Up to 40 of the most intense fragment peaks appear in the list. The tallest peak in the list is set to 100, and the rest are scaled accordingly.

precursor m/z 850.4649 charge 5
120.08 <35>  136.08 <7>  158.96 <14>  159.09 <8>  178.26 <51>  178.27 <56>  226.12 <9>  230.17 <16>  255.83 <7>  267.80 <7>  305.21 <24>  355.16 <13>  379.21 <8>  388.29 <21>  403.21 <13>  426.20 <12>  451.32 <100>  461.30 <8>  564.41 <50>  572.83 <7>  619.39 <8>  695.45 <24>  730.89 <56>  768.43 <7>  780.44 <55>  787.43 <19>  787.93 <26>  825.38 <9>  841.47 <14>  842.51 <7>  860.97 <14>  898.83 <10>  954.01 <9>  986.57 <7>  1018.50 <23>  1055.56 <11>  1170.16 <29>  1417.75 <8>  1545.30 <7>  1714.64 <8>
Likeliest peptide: [+304.2071]-NRDDLLLNSDIFWK[+304.2071]PQEAVQGDVGSFMIK[+304.2071] - 90%
Mods: a TMTpro tag on the N-terminus, a TMTpro tag on K14 and a TMTpro tag on K29
Chemical formula: C173[13C]21H306N42[15N]6O55S
Intensity explained: 64%
Bond coverage: 12 of 28
Measured neutral mass: 4247.288 Da
Annotated peaks:
y1: 451.32
b10^2: 730.89
b14^3: 780.44
y2: 564.41
F immonium: 120.08
b14^2: 1170.16
b11^2 M+1: 787.93
y3: 695.45
intact tag: 305.21
b11^2: 787.43
b12^2: 860.97
internal PQE: 355.16
b4^2: 403.21
internal PQEA: 426.20
internal PQ: 226.12
b13^2: 954.01
internal WK[+304.2071]: 619.39
W immonium: 159.09
b7^2: 572.83
y6: 986.57
y4: 842.51

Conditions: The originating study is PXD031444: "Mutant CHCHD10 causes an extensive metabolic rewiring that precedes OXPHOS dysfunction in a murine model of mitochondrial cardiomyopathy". The sample is from Mus musculus. Conditions of this sample: material: heart. Proteolysis was carried out with trypsin. Instrument: Orbitrap Fusion Lumos (fragmentation by HCD).